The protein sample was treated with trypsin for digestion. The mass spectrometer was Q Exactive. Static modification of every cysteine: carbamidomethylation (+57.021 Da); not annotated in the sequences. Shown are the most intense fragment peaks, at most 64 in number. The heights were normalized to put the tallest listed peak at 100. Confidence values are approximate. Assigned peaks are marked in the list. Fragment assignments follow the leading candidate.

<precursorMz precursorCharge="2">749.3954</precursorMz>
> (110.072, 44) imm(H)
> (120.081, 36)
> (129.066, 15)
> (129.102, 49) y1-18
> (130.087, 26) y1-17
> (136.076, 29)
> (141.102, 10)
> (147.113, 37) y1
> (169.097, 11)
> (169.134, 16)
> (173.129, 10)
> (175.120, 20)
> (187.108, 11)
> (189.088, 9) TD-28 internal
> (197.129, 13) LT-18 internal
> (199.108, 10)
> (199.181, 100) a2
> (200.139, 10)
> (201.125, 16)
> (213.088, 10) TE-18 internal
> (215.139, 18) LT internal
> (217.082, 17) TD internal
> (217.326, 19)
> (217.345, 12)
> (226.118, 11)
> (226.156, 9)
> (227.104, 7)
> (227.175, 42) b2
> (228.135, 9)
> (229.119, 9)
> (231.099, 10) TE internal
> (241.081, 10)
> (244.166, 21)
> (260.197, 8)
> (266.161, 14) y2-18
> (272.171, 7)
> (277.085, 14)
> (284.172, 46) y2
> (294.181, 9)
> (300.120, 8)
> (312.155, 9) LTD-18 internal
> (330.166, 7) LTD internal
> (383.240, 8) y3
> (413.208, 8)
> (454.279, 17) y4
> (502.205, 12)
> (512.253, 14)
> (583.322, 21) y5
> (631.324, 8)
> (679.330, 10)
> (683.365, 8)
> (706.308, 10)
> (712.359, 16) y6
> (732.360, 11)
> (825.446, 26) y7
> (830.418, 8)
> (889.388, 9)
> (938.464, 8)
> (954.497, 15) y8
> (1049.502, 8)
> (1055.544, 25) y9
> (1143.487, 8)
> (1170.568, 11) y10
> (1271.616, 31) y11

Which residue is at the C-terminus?
Lysine (K)

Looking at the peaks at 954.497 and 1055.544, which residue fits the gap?
The gap equals 101.047 and corresponds to threonine (T), which has a residue mass of 101.048.

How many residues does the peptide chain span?
13 amino acid residues.

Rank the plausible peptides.
LLTDTELEEAVHK
Certainty: secure, 99%
Next best: none in contention

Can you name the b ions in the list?
b2.